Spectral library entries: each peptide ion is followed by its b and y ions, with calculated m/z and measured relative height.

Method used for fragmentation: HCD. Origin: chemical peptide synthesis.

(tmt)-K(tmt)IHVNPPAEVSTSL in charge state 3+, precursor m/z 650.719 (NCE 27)
132.102 <7> [y1]
219.134 <41> [y2]
320.182 <8> [y3]
407.214 <4> [y4]
419.289 <2> [b3^2]
468.823 <5> [b4^2]
525.845 <38> [b5^2]
574.371 <9> [b6^2]
622.898 <1> [b7^2]
658.416 <15> [b8^2]
700.512 <1> [b2]
722.937 <100> [b9^2]
772.472 <53> [b10^2]
815.988 <23> [b11^2]
837.571 <1> [b3]
866.512 <5> [b12^2]
900.467 <2> [y9]
910.028 <1> [b13^2]
936.639 <3> [b4]
1050.682 <10> [b5]

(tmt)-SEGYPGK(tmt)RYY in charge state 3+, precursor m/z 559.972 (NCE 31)
182.081 <8> [y1]
317.202 <12> [b1]
345.145 <11> [y2]
446.245 <38> [b2]
501.246 <6> [y3]
503.266 <88> [b3]
506.793 <31> [y6^2]
588.324 <9> [y7^2]
589.335 <26> [b7^2]
616.835 <97> [y8^2]
666.330 <100> [b4]
681.356 <28> [y9^2]
1012.578 <9> [y6]

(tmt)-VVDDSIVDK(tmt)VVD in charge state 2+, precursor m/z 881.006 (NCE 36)
329.239 <100> [b1]
428.307 <32> [b2]
543.334 <60> [b3]
658.361 <66> [b4]
689.440 <74> [y4]
715.419 <76> [b9^2]
745.393 <28> [b5]
764.953 <79> [b10^2]
804.466 <23> [y5]
814.487 <48> [b11^2]
858.477 <28> [b6]
903.535 <19> [y6]
957.545 <18> [b7]
1016.619 <5> [y7]
1072.572 <52> [b8]
1103.651 <28> [y8]
1218.678 <18> [y9]
1333.705 <11> [y10]
1432.773 <15> [y11]

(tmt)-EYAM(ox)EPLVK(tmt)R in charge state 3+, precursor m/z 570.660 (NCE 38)
175.119 <18> [y1]
266.692 <1> [y2^2]
316.226 <2> [y3^2]
359.213 <12> [b1]
421.295 <100> [y5^2]
485.816 <5> [y6^2]
522.276 <8> [b2]
532.377 <1> [y2]
593.313 <16> [b3]
631.445 <1> [y3]
740.349 <3> [b4]
768.431 <3> [b9^2]
841.582 <5> [y5]
869.391 <5> [b5]
970.625 <1> [y6]

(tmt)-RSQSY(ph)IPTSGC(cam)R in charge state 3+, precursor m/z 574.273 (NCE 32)
175.119 <14> [y1]
193.639 <5> [b1^2]
237.155 <3> [b2^2]
301.185 <25> [b3^2]
335.150 <2> [y2]
339.155 <29> [y6^2]
344.701 <13> [b4^2]
392.171 <6> [y3]
395.697 <2> [y7^2]
466.215 <79> [b5^2]
479.203 <15> [y4]
522.758 <70> [b6^2]
571.284 <4> [b7^2]
580.251 <14> [y5]
621.808 <8> [b8^2]
677.304 <100> [y6]
773.850 <3> [b11^2]
790.388 <8> [y7]
931.424 <4> [b5]
1033.417 <10> [y8]
1044.508 <10> [b6]
1120.449 <6> [y9]

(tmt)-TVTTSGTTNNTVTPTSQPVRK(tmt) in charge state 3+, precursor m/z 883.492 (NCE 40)
331.218 <47> [b1]
364.753 <6> [y4^2]
376.276 <27> [y1]
430.286 <34> [b2]
472.298 <1> [y6^2]
522.822 <2> [y7^2]
531.334 <32> [b3]
532.377 <5> [y2]
571.348 <35> [y8^2]
621.872 <13> [y9^2]
632.382 <31> [b4]
671.406 <6> [y10^2]
719.414 <28> [b5]
721.930 <5> [y11^2]
728.498 <20> [y4]
776.435 <35> [b6]
778.952 <2> [y12^2]
835.973 <3> [y13^2]
856.557 <6> [y5]
877.483 <39> [b7]
886.497 <4> [y14^2]
943.589 <10> [y6]
965.531 <3> [y16^2]
978.531 <20> [b8]
1044.636 <9> [y7]
1092.573 <14> [b9]
1110.095 <2> [y19^2]
1141.689 <100> [y8]
1206.616 <14> [b10]
1242.737 <43> [y9]
1307.664 <7> [b11]
1341.805 <20> [y10]
1406.732 <3> [b12]
1442.853 <8> [y11]
1556.896 <4> [y12]

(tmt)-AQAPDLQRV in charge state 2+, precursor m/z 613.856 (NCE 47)
118.086 <3> [y1]
258.169 <3> [y4^2]
274.187 <14> [y2]
301.207 <85> [b1]
402.246 <7> [y3]
429.266 <100> [b2]
500.303 <66> [b3]
515.330 <49> [y4]
597.356 <1> [b4]
630.357 <3> [y5]
712.383 <69> [b5]
727.410 <7> [y6]
798.447 <4> [y7]
825.467 <6> [b6]
926.505 <3> [y8]

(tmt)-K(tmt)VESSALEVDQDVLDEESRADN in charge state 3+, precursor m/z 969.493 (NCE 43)
133.061 <9> [y1]
248.088 <2> [y2]
294.218 <12> [b1^2]
319.125 <1> [y3]
343.752 <8> [b2^2]
408.273 <39> [b3^2]
451.789 <30> [b4^2]
475.226 <3> [y4]
495.305 <98> [b5^2]
530.824 <100> [b6^2]
562.258 <13> [y5]
651.887 <42> [b8^2]
686.497 <6> [b2]
691.301 <5> [y6]
701.421 <4> [b9^2]
758.935 <7> [b10^2]
815.539 <7> [b3]
820.343 <12> [y7]
880.478 <3> [b12^2]
902.571 <5> [b4]
935.370 <5> [y8]
989.603 <10> [b5]
1048.454 <5> [y9]
1060.640 <12> [b6]
1147.523 <4> [y10]
1173.724 <5> [b7]
1262.550 <2> [y11]
1302.767 <4> [b8]

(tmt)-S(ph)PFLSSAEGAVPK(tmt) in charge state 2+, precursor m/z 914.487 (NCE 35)
376.276 <19> [y1]
397.169 <30> [b1]
473.328 <100> [y2]
572.397 <8> [y3]
641.290 <4> [b3]
643.434 <1> [y4]
700.456 <7> [y5]
754.374 <6> [b4]
829.498 <3> [y6]
900.535 <3> [y7]
987.567 <2> [y8]
1074.599 <4> [y9]
1128.518 <1> [b8]
1187.683 <1> [y10]
1256.576 <2> [b10]
1355.645 <1> [b11]
1431.804 <3> [y12]

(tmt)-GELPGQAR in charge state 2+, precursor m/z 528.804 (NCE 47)
175.119 <98> [y1]
246.156 <8> [y2]
287.192 <13> [b1]
416.234 <100> [b2]
431.236 <4> [y4]
528.289 <31> [y5]
529.318 <71> [b3]
626.371 <5> [b4]
641.373 <19> [y6]
683.393 <19> [b5]
770.416 <2> [y7]
811.451 <7> [b6]

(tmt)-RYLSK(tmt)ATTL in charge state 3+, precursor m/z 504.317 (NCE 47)
132.102 <89> [y1]
193.639 <100> [b1^2]
233.150 <84> [y2]
275.171 <14> [b2^2]
331.713 <10> [b3^2]
334.197 <3> [y3]
375.229 <20> [b4^2]
386.271 <75> [b1]
481.808 <8> [y7^2]
549.335 <19> [b2]
553.858 <40> [b5^2]
563.339 <10> [y8^2]
589.377 <27> [b6^2]
639.900 <5> [b7^2]
662.419 <13> [b3]
690.424 <4> [b8^2]
749.451 <100> [b4]
849.524 <13> [y6]
962.608 <5> [y7]

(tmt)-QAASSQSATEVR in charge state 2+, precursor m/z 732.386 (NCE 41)
175.119 <76> [y1]
274.187 <100> [y2]
358.229 <71> [b1]
429.266 <45> [b2]
500.303 <41> [b3]
504.278 <8> [y4]
575.315 <9> [y5]
587.335 <28> [b4]
662.347 <11> [y6]
674.367 <14> [b5]
802.426 <20> [b6]
889.458 <18> [b7]
960.495 <12> [b8]
964.469 <20> [y9]
1035.506 <21> [y10]
1061.542 <12> [b9]
1106.544 <41> [y11]
1190.585 <20> [b10]
1289.653 <23> [b11]